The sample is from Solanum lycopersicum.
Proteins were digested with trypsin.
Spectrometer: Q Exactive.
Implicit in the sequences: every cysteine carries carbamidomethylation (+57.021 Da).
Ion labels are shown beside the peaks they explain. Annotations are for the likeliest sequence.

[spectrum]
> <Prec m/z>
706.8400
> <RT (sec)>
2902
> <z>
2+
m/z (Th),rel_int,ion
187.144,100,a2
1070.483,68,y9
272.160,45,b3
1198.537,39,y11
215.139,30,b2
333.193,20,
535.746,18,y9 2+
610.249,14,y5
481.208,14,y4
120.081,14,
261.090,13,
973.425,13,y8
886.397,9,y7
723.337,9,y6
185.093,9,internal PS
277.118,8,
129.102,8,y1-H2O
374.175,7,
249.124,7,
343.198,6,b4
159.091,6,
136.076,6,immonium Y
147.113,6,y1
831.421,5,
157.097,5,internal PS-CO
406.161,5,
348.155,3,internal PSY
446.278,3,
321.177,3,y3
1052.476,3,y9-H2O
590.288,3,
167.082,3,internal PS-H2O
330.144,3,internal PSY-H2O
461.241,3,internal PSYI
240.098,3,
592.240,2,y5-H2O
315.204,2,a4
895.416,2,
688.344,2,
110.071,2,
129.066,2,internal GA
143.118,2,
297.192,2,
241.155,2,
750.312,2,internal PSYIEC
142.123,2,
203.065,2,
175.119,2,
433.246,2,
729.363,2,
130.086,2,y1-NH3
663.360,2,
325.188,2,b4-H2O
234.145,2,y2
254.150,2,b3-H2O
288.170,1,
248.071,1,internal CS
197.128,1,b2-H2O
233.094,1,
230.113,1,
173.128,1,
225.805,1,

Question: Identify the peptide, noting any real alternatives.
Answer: TIGAPSYIECSSK
Confidence: 0.99
Also possible: nothing close

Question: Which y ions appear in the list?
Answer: y1, y2, y3, y4, y5, y6, y7, y8, y9 and y11.

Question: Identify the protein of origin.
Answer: Uncharacterized protein (LOC101254357, A0A3Q7FJ94), residues 149 to 161.